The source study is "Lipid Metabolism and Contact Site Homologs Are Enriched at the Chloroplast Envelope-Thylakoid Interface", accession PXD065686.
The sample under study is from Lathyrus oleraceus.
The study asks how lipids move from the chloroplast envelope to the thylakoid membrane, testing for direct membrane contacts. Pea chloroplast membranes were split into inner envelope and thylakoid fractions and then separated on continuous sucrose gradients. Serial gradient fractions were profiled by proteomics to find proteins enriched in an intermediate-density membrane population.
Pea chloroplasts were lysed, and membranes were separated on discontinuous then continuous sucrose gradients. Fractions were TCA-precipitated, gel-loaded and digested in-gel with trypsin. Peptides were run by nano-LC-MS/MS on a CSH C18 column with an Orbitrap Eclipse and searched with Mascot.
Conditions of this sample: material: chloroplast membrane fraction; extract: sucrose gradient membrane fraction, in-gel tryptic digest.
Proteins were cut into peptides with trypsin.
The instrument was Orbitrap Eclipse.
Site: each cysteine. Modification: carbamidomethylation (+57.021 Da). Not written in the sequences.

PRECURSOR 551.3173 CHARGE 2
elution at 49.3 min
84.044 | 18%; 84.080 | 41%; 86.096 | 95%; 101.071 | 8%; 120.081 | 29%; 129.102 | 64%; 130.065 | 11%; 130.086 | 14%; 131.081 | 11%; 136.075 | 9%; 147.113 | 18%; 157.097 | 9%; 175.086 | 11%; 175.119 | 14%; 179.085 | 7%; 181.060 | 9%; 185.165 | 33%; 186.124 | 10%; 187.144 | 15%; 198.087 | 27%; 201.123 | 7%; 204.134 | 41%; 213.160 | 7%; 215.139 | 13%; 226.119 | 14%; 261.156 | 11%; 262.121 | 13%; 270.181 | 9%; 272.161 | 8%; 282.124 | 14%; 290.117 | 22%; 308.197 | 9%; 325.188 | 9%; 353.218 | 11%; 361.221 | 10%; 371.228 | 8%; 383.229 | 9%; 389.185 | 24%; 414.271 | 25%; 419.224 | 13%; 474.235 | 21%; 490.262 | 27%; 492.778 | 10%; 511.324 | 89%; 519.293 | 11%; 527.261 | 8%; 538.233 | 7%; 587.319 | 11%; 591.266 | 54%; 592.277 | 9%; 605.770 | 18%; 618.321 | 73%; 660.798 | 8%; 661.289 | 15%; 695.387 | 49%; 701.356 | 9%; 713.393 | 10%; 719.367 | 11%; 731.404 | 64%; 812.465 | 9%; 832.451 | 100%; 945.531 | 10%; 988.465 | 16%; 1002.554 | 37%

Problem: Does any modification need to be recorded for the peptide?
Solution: Negative.

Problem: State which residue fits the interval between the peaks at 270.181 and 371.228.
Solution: gap=101.047; residue=threonine (T); residue mass=101.048

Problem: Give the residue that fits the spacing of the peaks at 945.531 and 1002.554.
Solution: The spacing comes out at 57.023. That corresponds to glycine (G), residue mass 57.021.

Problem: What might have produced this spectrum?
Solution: VGLTLQESVR
Estimated probability: 0.99

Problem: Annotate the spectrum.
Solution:
| m/z | ion |
|---|---|
| 84.044 | imm. E-H2O |
| 86.096 | imm. L/I |
| 101.071 | imm. Q |
| 129.102 | a2 |
| 157.097 | b2 |
| 175.119 | y1 |
| 270.181 | b3 |
| 272.161 | int(GLT) |
| 353.218 | b4-H2O |
| 361.221 | y3 |
| 371.228 | b4 |
| 490.262 | y4 |
| 492.778 | y9-H2O++ |
| 618.321 | y5 |
| 713.393 | y6-H2O |
| 731.404 | y6 |
| 832.451 | y7 |
| 945.531 | y8 |
| 1002.554 | y9 |